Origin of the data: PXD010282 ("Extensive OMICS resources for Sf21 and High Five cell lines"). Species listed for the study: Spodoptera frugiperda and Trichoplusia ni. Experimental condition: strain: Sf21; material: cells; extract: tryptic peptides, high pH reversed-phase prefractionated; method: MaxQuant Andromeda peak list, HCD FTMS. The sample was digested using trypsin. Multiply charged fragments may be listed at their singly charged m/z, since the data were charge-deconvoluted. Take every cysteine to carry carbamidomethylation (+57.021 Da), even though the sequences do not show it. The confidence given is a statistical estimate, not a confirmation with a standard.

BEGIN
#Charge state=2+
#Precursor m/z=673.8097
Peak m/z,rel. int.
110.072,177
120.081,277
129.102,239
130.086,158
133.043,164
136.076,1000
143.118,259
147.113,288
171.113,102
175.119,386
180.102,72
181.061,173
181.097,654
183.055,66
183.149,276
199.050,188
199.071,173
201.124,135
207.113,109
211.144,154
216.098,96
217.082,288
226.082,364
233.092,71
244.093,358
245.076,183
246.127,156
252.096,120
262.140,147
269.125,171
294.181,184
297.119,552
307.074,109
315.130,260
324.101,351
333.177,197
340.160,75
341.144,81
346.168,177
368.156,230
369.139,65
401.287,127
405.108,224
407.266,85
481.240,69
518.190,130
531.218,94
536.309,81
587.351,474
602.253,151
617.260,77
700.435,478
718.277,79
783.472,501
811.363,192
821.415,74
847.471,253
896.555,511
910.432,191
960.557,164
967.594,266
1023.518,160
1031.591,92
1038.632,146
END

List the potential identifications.
YCLVCDELFK
Match probability: 99%

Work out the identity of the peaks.
| m/z | ion |
|---|---|
| 147.11 | y1 |
| 294.18 | y2 |
| 407.27 | y3 |
| 536.31 | y4 |
| 811.36 | y6 |
| 910.43 | y7 |
| 1023.52 | y8 |
| 324.10 | b2 |
| 129.10 | y1-H2O |
| 130.09 | y1-NH3 |
| 405.11 | int CDE |
| 518.19 | int CDEL |
| 120.08 | F immonium |
| 133.04 | C(cam) immonium |
| 136.08 | Y immonium |

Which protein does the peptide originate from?
Uncharacterized protein LOC118270264 (LOC118270264, A0A9R0D6B1, Spodoptera frugiperda), residues 32 to 41 (shared; other genes: 1).

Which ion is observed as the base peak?
m/z 136.076 is labelled Y immonium, which refers to the immonium ion of tyrosine.